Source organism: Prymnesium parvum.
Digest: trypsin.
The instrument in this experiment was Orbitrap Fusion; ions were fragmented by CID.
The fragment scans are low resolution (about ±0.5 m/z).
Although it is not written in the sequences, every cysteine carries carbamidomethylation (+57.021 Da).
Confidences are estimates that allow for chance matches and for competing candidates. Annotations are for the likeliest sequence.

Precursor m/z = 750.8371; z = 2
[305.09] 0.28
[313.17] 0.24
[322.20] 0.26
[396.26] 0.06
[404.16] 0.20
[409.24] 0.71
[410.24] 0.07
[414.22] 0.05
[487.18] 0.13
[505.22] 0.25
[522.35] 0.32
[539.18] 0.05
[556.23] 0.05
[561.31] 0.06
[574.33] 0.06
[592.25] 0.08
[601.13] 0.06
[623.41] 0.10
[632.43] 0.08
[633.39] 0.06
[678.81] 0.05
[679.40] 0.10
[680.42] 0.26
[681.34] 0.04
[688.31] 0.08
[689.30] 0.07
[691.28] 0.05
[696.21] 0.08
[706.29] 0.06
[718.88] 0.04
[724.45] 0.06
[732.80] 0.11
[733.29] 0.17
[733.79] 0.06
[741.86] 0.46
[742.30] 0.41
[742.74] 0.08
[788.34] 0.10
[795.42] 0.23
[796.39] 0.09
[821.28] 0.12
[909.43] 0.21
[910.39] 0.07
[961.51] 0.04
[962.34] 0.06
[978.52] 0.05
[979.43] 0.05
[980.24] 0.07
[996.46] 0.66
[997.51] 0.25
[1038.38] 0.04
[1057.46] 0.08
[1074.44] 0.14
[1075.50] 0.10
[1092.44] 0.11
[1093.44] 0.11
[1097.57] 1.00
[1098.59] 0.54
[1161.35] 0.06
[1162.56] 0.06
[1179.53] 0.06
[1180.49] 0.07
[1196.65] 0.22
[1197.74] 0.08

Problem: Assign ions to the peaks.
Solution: 322.20 (y2 +FR), 409.24 (y3 +S), 522.35 (y4 +L), 623.41 (y5 +T), 680.42 (y6 +G), 795.42 (y7 +D), 909.43 (y8 +N), 996.46 (y9 +S), 1097.57 (y10 +T), 1196.65 (y11 +V), 678.81 (y12++ +C), 305.09 (b3 +SGC), 404.16 (b4 +V), 505.22 (b5 +T), 592.25 (b6 +S), 706.29 (b7 +N), 821.28 (b8 +D), 1092.44 (b11 +GTL), 978.52 (y9-H2O), 487.18 (b5-H2O), 574.33 (b6-H2O), 688.31 (b7-H2O), 961.51 (b10-H2O), 962.34 (b10-NH3), 1074.44 (b11-H2O), 741.86 (precursor-H2O++), 410.24 (y3 iso1), 681.34 (y6 iso1), 796.39 (y7 iso1), 910.39 (y8 iso1), 997.51 (y9 iso1), 1098.59 (y10 iso1), 1197.74 (y11 iso1)

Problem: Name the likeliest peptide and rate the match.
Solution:
1. SGCVTSNDGTLSFR (0.99)

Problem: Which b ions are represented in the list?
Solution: b3, b4, b5, b6, b7, b8 and b11.

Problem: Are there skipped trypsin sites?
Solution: Zero missed sites.

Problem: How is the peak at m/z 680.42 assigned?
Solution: At m/z 680.42 the ion is y6, which denotes the last 6 residues (GTLSFR), charge 1+.

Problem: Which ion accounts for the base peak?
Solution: That peak, m/z 1097.57, is y10: the last 10 residues (TSNDGTLSFR), charge 1+.